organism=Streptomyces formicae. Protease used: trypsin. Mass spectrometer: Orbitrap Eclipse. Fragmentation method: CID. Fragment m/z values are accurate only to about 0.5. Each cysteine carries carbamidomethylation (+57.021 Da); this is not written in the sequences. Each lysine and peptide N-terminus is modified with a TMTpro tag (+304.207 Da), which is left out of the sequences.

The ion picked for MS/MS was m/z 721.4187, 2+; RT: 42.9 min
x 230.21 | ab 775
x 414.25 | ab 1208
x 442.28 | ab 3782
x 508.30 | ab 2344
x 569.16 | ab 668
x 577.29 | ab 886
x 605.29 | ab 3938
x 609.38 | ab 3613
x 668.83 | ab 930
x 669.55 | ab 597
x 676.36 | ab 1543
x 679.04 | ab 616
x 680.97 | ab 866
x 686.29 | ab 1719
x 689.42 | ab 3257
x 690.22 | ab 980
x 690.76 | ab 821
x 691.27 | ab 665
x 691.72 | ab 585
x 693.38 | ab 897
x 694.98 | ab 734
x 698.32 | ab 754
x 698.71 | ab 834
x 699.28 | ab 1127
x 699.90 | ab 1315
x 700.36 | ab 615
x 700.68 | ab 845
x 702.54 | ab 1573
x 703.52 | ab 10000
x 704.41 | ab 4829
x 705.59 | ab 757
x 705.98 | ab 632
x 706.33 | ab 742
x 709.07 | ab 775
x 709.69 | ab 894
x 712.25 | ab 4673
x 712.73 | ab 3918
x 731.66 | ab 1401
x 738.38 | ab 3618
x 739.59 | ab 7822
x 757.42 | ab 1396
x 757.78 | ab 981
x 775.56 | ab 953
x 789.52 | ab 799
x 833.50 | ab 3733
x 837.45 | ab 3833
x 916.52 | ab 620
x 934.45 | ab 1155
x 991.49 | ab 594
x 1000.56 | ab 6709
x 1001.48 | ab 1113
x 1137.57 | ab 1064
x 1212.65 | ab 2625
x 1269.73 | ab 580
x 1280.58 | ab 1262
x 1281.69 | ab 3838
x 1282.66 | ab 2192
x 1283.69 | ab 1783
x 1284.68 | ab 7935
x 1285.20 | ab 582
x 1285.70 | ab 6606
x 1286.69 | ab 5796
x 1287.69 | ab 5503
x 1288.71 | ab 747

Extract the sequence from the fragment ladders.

Given a precursor m/z of 721.4187 and a charge of 2+, the neutral mass equals 1440.823 Da.

y series from the C-terminal end, starting value H2O + H+ (19.018):
y2 508.30: +489.28 = a gap (could be G + K(+304.21), in either order)
y3 609.38: +101.08 = T
y4 738.38: +129.00 = E
y5 837.45: +99.07 = V
y6 1000.56: +163.11 = Y
Interval from the last y ion to the full peptide (MH+): 441.27 = H with the terminal +304.21

Take a proton (1.007) as the start and read the b series from the N-terminus:
b1 442.28: +441.27 = H with the terminal +304.21
b2 605.29: +163.01 = Y
b4 833.50: +228.21 = a gap (could be D + L/I, or E + V, or M + P, or N + N, in either order)
b5 934.45: +100.95 = T
b6 991.49: +57.04 = G
Step from the final b ion to the whole peptide (MH+ - H2O): 432.33 = K(+304.21)

The spectrum is assigned to HYVETGK, calculated mass 1440.822 Da.

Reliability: firm
Peak labels:
508.30,y2
609.38,y3
738.38,y4
837.45,y5
1000.56,y6
442.28,b1
605.29,b2
833.50,b4
934.45,b5
991.49,b6
686.29,b3-H2O
916.52,b5-H2O
414.25,a1
577.29,a2
676.36,a3
712.25,parent-H2O++
1001.48,y6 iso1